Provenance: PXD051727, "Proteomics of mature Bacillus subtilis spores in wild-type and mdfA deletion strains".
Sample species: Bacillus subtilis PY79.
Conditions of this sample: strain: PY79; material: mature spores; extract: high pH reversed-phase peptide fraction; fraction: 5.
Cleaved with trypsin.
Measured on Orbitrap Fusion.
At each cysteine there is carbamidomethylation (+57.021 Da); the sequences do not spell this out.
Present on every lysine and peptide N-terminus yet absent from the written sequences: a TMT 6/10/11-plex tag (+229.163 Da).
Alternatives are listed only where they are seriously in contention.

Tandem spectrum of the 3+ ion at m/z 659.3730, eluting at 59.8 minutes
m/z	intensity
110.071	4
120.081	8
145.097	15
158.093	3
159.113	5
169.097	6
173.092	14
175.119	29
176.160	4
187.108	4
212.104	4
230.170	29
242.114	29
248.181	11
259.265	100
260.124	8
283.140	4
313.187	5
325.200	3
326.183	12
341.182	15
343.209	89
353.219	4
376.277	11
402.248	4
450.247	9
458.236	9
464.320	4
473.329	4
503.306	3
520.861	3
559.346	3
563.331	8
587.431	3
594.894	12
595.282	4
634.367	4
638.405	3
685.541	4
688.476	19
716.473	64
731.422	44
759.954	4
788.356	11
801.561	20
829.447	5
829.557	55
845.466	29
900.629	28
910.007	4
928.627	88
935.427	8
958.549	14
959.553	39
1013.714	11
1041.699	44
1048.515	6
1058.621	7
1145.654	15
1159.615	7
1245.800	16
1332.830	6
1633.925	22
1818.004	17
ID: KEIVIFGSADDPAR - 90%
Modifications: only the fixed ones
Formula: C83[13C]8H148N20[15N]2O26
Error: -8.7 ppm
Matched intensity: 56%
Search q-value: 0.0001
From protein: Uncharacterized protein YyaL (yyaL, P37512)
Location: 604-617
Taxon: Bacillus subtilis
Observed mass: 1975.097 Da
Fragment assignments:
120.081: imm. F
158.093: y(1)-NH3
169.097: internal PA
175.119: y(1)
230.170: cleaved tag
325.200: y(3)-H2O
326.183: y(3)-NH3
343.209: y(3)
458.236: y(4)
587.431: b(1)
594.894: b(6)++
688.476: a(2)
716.473: b(2)
759.954: b(10)++
788.356: y(8)
801.561: a(3)
829.557: b(3)
900.629: a(4)
928.627: b(4)
935.427: y(9)
1013.714: a(5)
1041.699: b(5)
1048.515: y(10)
1245.800: b(7)
1332.830: b(8)
1633.925: b(11)